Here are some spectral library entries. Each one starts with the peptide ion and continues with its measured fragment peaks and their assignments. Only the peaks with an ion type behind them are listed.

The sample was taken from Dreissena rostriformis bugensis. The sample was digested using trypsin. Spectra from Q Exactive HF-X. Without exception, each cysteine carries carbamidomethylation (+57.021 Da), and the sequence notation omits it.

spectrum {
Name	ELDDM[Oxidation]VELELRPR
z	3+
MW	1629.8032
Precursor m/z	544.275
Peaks
(102.055, 427) a1
(175.119, 412) y1
(215.139, 721) a2
(225.124, 255) b2-H2O
(271.182, 366) y4²⁺
(272.172, 208) y2
(392.250, 225) y6²⁺
(455.176, 167) b4-H2O
(456.766, 557) y7²⁺
(506.301, 650) y8²⁺
(547.818, 532) y9-CH4SO²⁺
(579.816, 203) y9²⁺
(605.332, 451) y10-CH4SO²⁺
(637.329, 191) y10²⁺
(662.846, 999) y11-CH4SO²⁺
(694.845, 276) y11²⁺
}
Probability correct: 0.99

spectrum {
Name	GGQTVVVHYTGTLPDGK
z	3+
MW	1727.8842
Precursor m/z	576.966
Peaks
(101.071, 457) imm Q
(110.071, 576) imm H
(115.050, 367) b2
(129.102, 785) y1-H2O
(130.086, 132) y1-NH3
(136.076, 367) imm Y
(147.113, 259) y1
(173.129, 252) internal TV-CO
(185.093, 84) internal PD-CO
(186.088, 94) internal GQ
(186.124, 143) y2-H2O
(187.107, 120) y2-NH3
(201.123, 255) internal TV
(204.134, 687) y2
(209.140, 89) internal VH-CO
(213.087, 208) internal PD
(215.115, 99) a3
(237.135, 210) internal VH
(243.108, 152) b3
(270.109, 84) internal PDG
(300.193, 155) internal TVV
(301.129, 164) internal HY
(319.163, 94) y3
(326.145, 140) b4-H2O
(336.201, 192) internal VVH
(344.158, 94) b4
(398.203, 195) y4-H2O
(416.213, 999) y4
(529.301, 98) y5
(535.770, 98) y10-H2O²⁺
(544.772, 362) y10²⁺
(643.845, 106) y12²⁺
(687.363, 202) y7
(693.378, 95) y13²⁺
(788.413, 345) y8
(951.478, 325) y9
(1088.536, 201) y10
}
Probability correct: 0.99

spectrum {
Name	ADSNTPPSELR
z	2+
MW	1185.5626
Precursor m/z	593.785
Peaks
(102.055, 47) imm E
(159.077, 64) a2
(175.120, 181) y1
(187.072, 130) b2
(285.119, 46) internal SNT-H2O
(288.202, 148) y2
(303.131, 68) internal SNT
(349.696, 200) y6²⁺
(391.213, 65) y7-H2O²⁺
(448.232, 40) y8-H2O²⁺
(471.185, 50) b5-H2O
(489.195, 47) b5
(504.275, 42) y4
(601.332, 291) y5
(680.370, 41) y6-H2O
(698.383, 999) y6
(799.430, 144) y7
(913.474, 96) y8
(1000.498, 37) y9
}
Probability correct: 0.99

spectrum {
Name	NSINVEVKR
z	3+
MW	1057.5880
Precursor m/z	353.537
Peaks
(102.056, 212) imm E
(173.129, 514) internal SI-CO
(175.119, 498) y1
(183.113, 305) internal SI-H2O
(185.053, 128) b2-NH3
(186.124, 412) internal NV-CO
(201.123, 242) internal SI
(214.118, 141) internal NV
(257.161, 241) y4-H2O²⁺
(303.214, 225) y2
(315.702, 275) y5²⁺
(372.722, 455) y6²⁺
(402.284, 460) y3
(531.327, 999) y4
(630.394, 338) y5
(744.438, 574) y6
}
Probability correct: 0.99

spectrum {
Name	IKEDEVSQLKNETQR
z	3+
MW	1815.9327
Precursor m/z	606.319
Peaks
(101.071, 403) imm Q
(102.055, 273) imm E
(175.119, 999) y1
(303.178, 205) y2
(374.120, 292) internal EDE
(533.266, 188) y4
(552.291, 199) y9²⁺
(568.622, 382) y14³⁺
(597.288, 577) b5-H2O
(647.310, 798) y5
(723.864, 328) y12²⁺
(775.402, 506) y6
(779.374, 247) y13-H2O²⁺
(779.876, 308) y13-NH3²⁺
(788.385, 737) y13²⁺
(852.425, 187) y14²⁺
(888.488, 355) y7
(1103.585, 398) y9
}
Probability correct: 0.99